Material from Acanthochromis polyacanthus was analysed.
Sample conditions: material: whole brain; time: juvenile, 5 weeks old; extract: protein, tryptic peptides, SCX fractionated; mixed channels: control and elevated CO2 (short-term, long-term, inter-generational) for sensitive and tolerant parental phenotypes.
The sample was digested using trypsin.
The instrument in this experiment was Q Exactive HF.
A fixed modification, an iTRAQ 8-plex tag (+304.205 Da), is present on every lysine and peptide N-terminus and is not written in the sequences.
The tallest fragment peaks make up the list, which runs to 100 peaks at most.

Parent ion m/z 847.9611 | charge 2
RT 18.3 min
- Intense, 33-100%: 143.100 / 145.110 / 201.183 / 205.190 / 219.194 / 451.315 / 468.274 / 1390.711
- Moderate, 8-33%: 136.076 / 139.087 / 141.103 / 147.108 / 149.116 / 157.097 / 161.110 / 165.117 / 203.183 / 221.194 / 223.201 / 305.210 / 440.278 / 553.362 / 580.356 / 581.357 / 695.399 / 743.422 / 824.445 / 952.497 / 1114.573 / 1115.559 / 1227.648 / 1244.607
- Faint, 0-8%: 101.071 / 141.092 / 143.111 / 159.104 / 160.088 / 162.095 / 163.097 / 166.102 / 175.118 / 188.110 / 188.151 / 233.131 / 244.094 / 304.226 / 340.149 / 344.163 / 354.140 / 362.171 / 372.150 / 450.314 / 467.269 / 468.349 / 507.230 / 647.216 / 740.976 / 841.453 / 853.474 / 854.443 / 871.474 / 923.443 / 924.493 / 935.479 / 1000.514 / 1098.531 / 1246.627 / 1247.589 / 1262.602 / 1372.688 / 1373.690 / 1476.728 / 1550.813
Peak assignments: 101.07 imm Q | 136.08 imm Y | 305.21 intact tag | 354.14 int NEQ-H2O | 372.15 int NEQ | 440.28 a1 | 451.32 y1 | 468.27 b1 | 553.36 a2 | 580.36 y2 | 581.36 b2 | 695.40 b3 | 743.42 y3 | 824.45 b4 | 853.47 y4-H2O | 854.44 y4-NH3 | 871.47 y4 | 935.48 b5-NH3 | 952.50 b5 | 1000.51 y5 | 1098.53 b6-NH3 | 1114.57 y6 | 1115.56 b6 | 1227.65 y7 | 1244.61 b7
Best hit: YINEQYEK
Confidence in the match: secure, 99%
PTMs: only the fixed ones
Precursor mass error: -3.5 ppm
Explained intensity: 40%
Bonds covered: 7 of 7
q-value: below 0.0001
Stretches of unproven order: none